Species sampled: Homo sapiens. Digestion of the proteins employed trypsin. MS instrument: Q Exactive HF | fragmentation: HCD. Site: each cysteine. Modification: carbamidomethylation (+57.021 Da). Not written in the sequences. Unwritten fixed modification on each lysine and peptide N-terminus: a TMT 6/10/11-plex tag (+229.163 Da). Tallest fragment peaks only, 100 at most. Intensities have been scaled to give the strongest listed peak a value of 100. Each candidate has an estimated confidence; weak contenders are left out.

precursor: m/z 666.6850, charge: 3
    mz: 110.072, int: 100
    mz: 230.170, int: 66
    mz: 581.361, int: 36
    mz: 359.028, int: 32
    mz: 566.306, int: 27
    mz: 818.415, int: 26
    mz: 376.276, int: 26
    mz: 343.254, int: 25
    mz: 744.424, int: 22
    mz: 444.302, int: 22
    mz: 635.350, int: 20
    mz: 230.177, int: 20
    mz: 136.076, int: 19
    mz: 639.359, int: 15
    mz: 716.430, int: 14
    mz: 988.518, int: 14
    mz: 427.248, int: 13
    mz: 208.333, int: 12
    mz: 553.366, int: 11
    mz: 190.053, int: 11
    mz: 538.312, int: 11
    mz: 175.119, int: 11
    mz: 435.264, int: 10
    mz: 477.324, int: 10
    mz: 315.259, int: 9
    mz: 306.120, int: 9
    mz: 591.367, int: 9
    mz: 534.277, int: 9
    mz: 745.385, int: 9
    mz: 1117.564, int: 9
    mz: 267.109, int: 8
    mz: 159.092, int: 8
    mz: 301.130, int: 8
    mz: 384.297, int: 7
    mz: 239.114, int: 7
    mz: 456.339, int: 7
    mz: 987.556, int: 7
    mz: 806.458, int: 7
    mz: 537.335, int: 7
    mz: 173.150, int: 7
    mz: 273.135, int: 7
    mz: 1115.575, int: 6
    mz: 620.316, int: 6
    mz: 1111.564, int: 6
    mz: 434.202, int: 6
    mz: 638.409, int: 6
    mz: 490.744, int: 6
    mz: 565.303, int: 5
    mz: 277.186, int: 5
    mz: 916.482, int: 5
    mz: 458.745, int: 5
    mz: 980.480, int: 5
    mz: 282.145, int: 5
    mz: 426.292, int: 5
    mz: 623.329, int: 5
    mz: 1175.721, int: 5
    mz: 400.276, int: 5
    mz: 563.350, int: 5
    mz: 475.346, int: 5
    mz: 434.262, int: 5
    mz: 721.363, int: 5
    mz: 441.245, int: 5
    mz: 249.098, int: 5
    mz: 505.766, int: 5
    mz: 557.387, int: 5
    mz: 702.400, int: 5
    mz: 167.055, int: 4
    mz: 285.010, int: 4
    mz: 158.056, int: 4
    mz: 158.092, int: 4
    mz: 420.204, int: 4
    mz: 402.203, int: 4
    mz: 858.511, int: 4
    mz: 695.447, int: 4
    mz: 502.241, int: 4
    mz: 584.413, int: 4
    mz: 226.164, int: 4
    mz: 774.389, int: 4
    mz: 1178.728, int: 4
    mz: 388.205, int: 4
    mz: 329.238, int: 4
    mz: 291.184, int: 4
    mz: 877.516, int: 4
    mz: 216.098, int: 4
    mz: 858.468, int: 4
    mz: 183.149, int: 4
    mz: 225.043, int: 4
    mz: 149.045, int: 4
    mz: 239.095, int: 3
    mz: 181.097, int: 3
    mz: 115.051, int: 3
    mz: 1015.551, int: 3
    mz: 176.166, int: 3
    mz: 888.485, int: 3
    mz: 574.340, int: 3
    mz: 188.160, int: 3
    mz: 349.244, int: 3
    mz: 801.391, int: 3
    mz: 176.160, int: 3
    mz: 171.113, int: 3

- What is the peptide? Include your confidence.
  {"LTHYHEGLPTTWGTR": 0.99}

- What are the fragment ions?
  110.072: H immonium, 136.076: Y immonium, 158.092: y(1)-NH3, 159.092: W immonium, 175.119: y(1), 230.170: cleaved tag, 291.184: b(3)(2+), 315.259: a(1), 343.254: b(1), 426.292: b(2)-H2O, 441.245: b(5)(2+), 444.302: b(2), 502.241: y(4)-NH3, 505.766: b(6)(2+), 534.277: b(7)(2+), 553.366: a(3), 563.350: b(3)-H2O, 581.361: b(3), 620.316: y(5), 716.430: a(4), 721.363: y(6), 744.424: b(4), 801.391: y(7)-NH3, 818.415: y(7), 988.518: y(9), 1117.564: y(10)

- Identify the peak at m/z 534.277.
  For m/z 534.277, the assignment is b(7)(2+): the first 7 residues (LTHYHEG), charge 2+.

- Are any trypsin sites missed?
  Zero missed sites.

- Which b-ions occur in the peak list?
  b1, b2, b3, b4, b5, b6 and b7.

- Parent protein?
  Multifunctional procollagen lysine hydroxylase and glycosyltransferase LH3 (PLOD3, O60568), residues 715 to 729.